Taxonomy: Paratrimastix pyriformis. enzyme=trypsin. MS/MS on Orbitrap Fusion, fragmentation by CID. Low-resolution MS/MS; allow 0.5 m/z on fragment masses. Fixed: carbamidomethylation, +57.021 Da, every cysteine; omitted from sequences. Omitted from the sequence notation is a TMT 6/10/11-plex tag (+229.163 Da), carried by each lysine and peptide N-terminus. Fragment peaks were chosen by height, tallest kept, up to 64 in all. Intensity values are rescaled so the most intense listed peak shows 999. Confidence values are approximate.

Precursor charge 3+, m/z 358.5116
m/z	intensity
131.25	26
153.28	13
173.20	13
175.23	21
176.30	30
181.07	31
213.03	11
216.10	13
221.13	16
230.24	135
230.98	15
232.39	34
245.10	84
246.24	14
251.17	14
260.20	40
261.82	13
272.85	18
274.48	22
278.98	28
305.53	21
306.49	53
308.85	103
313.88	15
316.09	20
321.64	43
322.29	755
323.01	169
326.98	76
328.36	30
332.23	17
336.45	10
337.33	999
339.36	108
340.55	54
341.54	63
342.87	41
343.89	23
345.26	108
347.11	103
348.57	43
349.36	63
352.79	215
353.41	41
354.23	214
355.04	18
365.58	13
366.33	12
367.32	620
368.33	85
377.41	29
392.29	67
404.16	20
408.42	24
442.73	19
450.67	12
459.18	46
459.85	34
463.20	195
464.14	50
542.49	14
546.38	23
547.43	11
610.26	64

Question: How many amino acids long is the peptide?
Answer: It has 7 residues.

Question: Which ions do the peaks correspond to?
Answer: y1 175.23, a1 339.36, p-H2O+++ 352.79, y6++ 354.23, b1 367.32, b1 iso1 368.33, y3 392.29, y4 463.20, y4 iso1 464.14, y5 610.26

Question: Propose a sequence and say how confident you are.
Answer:
* HPM(ox)ACGR (confidence 98%)